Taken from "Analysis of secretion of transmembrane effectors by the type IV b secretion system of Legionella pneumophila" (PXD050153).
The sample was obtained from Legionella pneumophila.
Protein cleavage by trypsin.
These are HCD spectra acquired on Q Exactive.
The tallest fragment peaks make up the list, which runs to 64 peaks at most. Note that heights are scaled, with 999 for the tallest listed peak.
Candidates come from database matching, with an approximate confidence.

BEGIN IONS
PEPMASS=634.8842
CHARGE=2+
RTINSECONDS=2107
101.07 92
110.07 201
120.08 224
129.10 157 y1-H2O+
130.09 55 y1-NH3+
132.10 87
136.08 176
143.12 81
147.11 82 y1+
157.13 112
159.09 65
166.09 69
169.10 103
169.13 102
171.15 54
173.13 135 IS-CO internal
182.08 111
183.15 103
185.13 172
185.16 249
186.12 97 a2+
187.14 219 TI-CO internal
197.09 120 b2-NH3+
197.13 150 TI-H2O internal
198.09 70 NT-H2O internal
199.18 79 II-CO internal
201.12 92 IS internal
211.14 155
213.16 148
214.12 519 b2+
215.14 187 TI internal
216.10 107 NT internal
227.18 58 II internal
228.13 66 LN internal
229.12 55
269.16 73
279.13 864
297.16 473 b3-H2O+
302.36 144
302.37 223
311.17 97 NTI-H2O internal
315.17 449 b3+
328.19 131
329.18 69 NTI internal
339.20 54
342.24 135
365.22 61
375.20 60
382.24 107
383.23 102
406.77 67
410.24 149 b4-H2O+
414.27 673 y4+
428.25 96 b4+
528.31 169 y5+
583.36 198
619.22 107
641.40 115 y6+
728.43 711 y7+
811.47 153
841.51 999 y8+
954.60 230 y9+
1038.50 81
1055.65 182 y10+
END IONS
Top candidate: VNTIISLNPGLK
Match confidence: 0.99
Other possibilities: none
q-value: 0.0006
Neutral mass: 1267.754 Da
Stretches of unproven order: V1-N2, P9-L11